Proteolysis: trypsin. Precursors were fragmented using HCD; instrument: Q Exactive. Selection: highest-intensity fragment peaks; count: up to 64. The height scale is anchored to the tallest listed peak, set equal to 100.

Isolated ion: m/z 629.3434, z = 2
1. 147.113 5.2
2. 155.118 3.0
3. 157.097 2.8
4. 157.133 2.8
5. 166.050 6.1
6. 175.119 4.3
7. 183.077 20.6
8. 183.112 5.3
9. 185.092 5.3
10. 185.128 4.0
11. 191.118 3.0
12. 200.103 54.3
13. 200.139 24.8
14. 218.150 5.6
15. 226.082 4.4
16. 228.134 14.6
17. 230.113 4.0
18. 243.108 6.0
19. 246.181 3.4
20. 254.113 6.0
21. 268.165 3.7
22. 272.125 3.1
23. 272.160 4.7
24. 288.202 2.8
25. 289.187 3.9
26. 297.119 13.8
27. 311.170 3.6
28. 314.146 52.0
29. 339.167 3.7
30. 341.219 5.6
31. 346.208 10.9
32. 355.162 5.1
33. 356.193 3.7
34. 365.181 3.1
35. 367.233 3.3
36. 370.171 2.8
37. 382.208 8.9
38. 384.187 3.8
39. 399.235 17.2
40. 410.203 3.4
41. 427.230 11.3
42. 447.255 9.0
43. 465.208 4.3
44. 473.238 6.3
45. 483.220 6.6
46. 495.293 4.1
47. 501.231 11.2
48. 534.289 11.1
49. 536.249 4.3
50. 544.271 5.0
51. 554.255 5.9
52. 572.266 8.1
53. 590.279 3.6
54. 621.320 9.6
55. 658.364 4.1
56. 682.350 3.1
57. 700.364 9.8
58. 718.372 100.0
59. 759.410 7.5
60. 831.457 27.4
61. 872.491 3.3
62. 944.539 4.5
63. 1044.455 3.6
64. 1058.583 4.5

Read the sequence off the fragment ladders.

The precursor sits at m/z 629.3434 with charge 2+, so the neutral mass is 1256.672 Da.

y series | from C-terminus | start H2O + H+ (19.018):
y1 147.113: +128.095 = K
y2 218.150: +71.037 = A
y3 289.187: +71.037 = A
y4 346.208: +57.021 = G
y5 447.255: +101.047 = T
y6 534.289: +87.034 = S
y7 621.320: +87.031 = S
y8 718.372: +97.052 = P
y9 831.457: +113.085 = L/I
y10 944.539: +113.082 = L/I
y11 1058.583: +114.044 = N
Intact peptide (MH+) less the final y ion: 199.10 = a mass that would fit A + Q

Beginning at a proton (1.007), read the b ions from the N-terminus:
b2 200.103: +199.096 = a mass that would fit A + Q
b3 314.146: +114.043 = N
b4 427.230: +113.084 = L/I

Putting the steps together: <gap 199.096>NLLPSSTGAAK. This is not a full sequence. Any L could be I.

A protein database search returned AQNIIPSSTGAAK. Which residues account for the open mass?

The gap of 199.096 is AQ, calculated 199.096.
Its calculated mass is 1256.672 Da, and the precursor gives 1256.672.

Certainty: 99%
Interpreted peaks: 147.113 (y1) | 157.097 (int(PS-CO)) | 183.077 (b2-NH3) | 185.092 (int(PS)) | 200.103 (b2) | 200.139 (y2-H2O) | 218.150 (y2) | 228.134 (int(NI)) | 230.113 (int(TGA)) | 243.108 (int(QN)) | 254.113 (int(PSS-H2O)) | 272.125 (int(PSS)) | 272.160 (y3-NH3) | 289.187 (y3) | 297.119 (b3-NH3) | 314.146 (b3) | 341.219 (int(NII)) | 346.208 (y4) | 356.193 (int(QNI)) | 399.235 (a4) | 410.203 (b4-NH3) | 427.230 (b4) | 447.255 (y5) | 501.231 (int(PSSTGA)) | 534.289 (y6) | 621.320 (y7) | 700.364 (y8-H2O) | 718.372 (y8) | 831.457 (y9) | 944.539 (y10) | 1058.583 (y11)